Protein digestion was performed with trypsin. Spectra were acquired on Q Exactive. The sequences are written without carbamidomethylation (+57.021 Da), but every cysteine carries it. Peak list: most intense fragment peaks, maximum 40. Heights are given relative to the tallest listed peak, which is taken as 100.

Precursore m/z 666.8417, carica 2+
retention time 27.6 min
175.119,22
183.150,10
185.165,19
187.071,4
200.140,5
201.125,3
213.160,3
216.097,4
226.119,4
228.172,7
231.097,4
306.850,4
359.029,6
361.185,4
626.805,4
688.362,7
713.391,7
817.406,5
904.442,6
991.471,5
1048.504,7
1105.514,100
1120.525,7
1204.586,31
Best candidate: KVGGSSEVEVGER (high, 99%)
Chemical formula: C54H93N17O22
Error: +0.6 ppm
Bonds covered: 9 of 12
Neutral mass: 1331.669 Da
Residues the ladder does not order: V8-V10, G11-E12
Fragment assignments:
175.119,22 y1
183.150,10 n/a
185.165,19 n/a
187.071,4 int GE
200.140,5 n/a
201.125,3 n/a
213.160,3 n/a
216.097,4 n/a
226.119,4 n/a
228.172,7 b2
231.097,4 n/a
306.850,4 n/a
359.029,6 n/a
361.185,4 y3
626.805,4 n/a
688.362,7 y6
713.391,7 n/a
817.406,5 y7
904.442,6 y8
991.471,5 y9
1048.504,7 y10
1105.514,100 y11
1120.525,7 n/a
1204.586,31 y12